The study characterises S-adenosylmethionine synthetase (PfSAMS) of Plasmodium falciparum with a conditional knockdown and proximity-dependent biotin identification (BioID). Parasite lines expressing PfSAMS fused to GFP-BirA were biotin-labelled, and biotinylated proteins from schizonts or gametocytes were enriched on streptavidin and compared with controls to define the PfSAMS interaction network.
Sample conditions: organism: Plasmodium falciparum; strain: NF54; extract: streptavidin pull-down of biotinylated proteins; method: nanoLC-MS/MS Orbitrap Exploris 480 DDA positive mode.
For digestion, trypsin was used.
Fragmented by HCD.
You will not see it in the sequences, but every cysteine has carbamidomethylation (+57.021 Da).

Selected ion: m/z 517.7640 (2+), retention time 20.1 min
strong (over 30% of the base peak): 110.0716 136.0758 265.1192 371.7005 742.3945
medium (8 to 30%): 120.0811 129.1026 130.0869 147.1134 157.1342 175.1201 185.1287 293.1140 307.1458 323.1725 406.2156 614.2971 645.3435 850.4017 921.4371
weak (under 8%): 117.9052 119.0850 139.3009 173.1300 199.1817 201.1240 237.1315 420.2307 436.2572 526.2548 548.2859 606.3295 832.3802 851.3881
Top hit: LAEDSIVCK (prob. 0.99)
Molecular formula: C43H75N11O16S | Calculated mass: 1033.5114 Da | Precursor error: +2.0 ppm | Intensity explained: 24% | Bonds covered: 6 of 8 | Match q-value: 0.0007 | Stretches of unproven order: E3-D4, S5-I6
Ions assigned: 129.1026 -> y1-H2O, 147.1134 -> y1, 307.1458 -> y2, 157.1342 -> a2, 921.4371 -> y8, 130.0869 -> y1-NH3, 185.1287 -> b2, 850.4017 -> y7, 406.2156 -> y3, 606.3295 -> y5